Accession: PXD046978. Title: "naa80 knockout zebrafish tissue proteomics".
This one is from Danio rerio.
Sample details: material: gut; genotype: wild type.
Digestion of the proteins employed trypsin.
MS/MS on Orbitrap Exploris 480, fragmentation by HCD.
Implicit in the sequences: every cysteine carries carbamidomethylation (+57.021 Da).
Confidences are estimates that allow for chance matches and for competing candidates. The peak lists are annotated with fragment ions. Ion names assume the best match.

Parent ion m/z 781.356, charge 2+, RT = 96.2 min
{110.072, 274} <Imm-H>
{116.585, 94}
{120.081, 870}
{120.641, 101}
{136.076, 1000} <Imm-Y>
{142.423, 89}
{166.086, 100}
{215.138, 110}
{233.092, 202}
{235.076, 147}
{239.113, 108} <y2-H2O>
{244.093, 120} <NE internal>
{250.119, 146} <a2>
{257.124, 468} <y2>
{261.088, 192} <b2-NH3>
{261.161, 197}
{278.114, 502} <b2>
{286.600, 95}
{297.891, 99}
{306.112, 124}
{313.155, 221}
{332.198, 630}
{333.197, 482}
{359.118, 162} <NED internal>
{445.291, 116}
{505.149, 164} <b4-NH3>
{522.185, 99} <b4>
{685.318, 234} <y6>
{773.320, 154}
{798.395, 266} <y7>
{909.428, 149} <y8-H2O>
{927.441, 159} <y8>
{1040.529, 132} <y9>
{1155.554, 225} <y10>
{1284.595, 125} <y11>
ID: YNEDLELEDAIHT
Posterior probability: 99%
PTMs: none; Elemental formula: C67H100N16O27; Intensity explained: 54%; Observed mass: 1560.697 Da; Peptide ends: one end was not made by the enzyme; Order taken from the database: Y1-N2, E8-I11, H12-T13